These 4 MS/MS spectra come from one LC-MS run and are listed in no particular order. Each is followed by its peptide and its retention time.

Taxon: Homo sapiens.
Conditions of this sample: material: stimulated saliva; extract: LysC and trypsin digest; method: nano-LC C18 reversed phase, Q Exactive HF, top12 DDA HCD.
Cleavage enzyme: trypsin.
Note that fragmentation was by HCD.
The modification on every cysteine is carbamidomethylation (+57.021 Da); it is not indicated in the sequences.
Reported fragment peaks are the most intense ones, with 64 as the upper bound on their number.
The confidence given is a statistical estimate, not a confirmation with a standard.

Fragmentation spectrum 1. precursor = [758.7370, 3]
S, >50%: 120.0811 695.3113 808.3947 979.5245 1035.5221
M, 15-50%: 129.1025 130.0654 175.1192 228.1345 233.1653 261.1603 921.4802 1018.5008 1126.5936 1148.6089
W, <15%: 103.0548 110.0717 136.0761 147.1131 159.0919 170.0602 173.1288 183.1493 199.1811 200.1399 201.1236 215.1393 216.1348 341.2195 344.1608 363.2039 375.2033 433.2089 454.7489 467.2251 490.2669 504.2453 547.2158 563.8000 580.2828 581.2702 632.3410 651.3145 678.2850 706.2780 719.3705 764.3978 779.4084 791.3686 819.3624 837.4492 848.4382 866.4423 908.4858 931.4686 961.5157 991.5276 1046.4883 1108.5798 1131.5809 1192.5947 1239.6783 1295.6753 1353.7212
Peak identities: 120.08 [imm F], 808.39 [y6], 1035.52 [y8], 695.31 [y5], 979.52 [b9], 1126.59 [b10], 921.48 [y7], 175.12 [y1], 1018.50 [y8-NH3], 233.17 [a2], 1148.61 [y9], 228.13 [int. IN], 261.16 [b2], 908.49 [b8], 216.13 [int. SK], 136.08 [imm Y], 200.14 [int. IN-CO], 581.27 [y4], 1108.58 [b10-H2O], 1131.58 [y9-NH3], 504.25 [int. PTYAA], 1353.72 [b12], 678.29 [y5-NH3], 467.23 [y3], 961.52 [b9-H2O], 375.20 [int. FIN], 1295.68 [y10], 563.80 [b10(2+)], 837.45 [b7], 651.31 [int. PTYAAF], 454.75 [b8(2+)], 490.27 [b9(2+)], 1239.68 [b11], 341.22 [int. INL], 791.37 [y6-NH3], 433.21 [int. PTYA], 363.20 [int. FSK]
Ranking: {"LFSKPTYAAFINLLNNYQ[+0.9840]R": 0.95}
RT: 141.5 min

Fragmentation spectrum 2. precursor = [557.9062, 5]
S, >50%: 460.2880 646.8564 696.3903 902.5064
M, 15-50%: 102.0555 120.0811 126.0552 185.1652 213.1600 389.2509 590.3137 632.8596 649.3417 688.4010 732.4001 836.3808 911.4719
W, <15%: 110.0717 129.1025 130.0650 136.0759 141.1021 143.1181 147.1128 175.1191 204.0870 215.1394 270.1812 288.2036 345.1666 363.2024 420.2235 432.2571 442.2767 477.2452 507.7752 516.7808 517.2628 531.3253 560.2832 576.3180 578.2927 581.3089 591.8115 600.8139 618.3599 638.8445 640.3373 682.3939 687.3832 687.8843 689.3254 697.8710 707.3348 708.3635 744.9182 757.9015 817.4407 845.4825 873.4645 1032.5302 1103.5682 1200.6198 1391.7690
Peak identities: 696.39 [b11(2+)], 646.86 [b10(2+)], 460.29 [y4], 185.17 [int. LV-CO], 590.31 [b9(2+)], 649.34 [y13(2+)], 389.25 [y3], 102.06 [imm E], 688.40 [y6], 120.08 [imm F], 213.16 [int. LV], 175.12 [y1], 600.81 [y12(2+)], 581.31 [b9-H2O(2+)], 697.87 [y14(2+)], 1391.77 [b11], 288.20 [y2], 110.07 [imm H], 516.78 [b8(2+)], 363.20 [int. PPPA], 477.25 [int. PPPAGG], 1032.53 [y10], 507.78 [b8-H2O(2+)], 640.34 [y13-H2O(2+)], 744.92 [b12(2+)], 1103.57 [y11], 215.14 [int. TI], 1200.62 [y12], 817.44 [y7], 420.22 [int. PPPAG], 442.28 [y4-H2O], 591.81 [y12-H2O(2+)], 687.88 [b11-NH3(2+)], 687.38 [b11-H2O(2+)]
Ranking: {"KRHLHCISFLVPPPAGGTEEVATIR": 0.99}
RT: 106.0 min

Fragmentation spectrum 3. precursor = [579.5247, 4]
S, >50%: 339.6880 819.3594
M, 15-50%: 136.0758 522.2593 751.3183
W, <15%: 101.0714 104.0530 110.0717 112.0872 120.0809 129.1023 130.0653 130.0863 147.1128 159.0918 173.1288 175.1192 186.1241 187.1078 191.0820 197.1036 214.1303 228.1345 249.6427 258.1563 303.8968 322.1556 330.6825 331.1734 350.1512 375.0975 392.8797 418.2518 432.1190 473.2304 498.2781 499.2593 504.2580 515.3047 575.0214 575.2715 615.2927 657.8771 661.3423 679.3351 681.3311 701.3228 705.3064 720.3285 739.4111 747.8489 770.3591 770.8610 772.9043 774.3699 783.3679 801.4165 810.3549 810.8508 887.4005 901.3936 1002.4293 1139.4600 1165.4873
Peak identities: 339.69 [y5(2+)], 819.36 [b13(2+)], 751.32 [b6], 522.26 [y12(3+)], 136.08 [imm Y], 175.12 [y1], 258.16 [y4(2+)], 159.09 [imm W], 498.28 [y4-NH3], 681.33 [y11-NH3(2+)], 701.32 [y16(3+)], 1139.46 [b9], 515.30 [y4], 499.26 [int. DRNL], 473.23 [b4], 392.88 [y9(3+)], 575.27 [prec-NH3(4+)], 331.17 [y5-NH3(2+)], 249.64 [y4-NH3(2+)], 112.09 [imm R-NH3], 197.10 [b2-NH3], 810.85 [b13-NH3(2+)], 330.68 [y5-H2O(2+)], 214.13 [b2], 101.07 [imm Q], 774.37 [y12-NH3(2+)], 705.31 [b11(2+)], 418.25 [y3], 575.02 [prec-H2O(4+)], 228.13 [int. NL], 504.26 [int. YPSR], 810.35 [b13-H2O(2+)], 104.05 [imm M], 661.34 [y5-NH3]
Ranking: {"GRMQYDWSDRNLDYPSRR": 0.99}
RT: 76.0 min

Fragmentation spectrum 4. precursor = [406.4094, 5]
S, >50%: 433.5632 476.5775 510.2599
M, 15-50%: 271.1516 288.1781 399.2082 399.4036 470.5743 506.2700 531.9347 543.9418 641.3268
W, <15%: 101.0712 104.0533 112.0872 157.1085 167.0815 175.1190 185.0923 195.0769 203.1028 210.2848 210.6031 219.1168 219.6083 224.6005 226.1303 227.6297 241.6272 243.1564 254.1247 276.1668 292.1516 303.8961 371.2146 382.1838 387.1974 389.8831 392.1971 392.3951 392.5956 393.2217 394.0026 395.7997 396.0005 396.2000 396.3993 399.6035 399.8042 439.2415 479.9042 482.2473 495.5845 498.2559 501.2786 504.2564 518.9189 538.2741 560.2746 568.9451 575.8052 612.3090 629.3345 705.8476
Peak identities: 510.26 [y12(3+)], 476.58 [y11(3+)], 433.56 [y10(3+)], 271.15 [b2], 399.21 [b3], 543.94 [y13(3+)], 506.27 [y8(2+)], 641.33 [y10-NH3(2+)], 501.28 [y4], 254.12 [b2-NH3], 185.09 [int. TT-H2O], 112.09 [imm R-NH3], 371.21 [a3], 389.88 [y9(3+)], 175.12 [y1], 393.22 [y6(2+)], 243.16 [a2], 705.85 [y11-NH3(2+)], 629.33 [y5], 203.10 [int. TT], 101.07 [imm Q], 241.63 [b4-H2O(2+)], 382.18 [b3-NH3], 482.25 [b4-H2O], 276.17 [y2], 292.15 [b5-H2O(2+)], 575.81 [y9-NH3(2+)], 387.20 [y3-NH3], 612.31 [y5-NH3], 104.05 [imm M], 157.11 [y1-H2O]
Ranking: {"RNQTTEMRPERQPQTR": 0.99}
RT: 23.3 min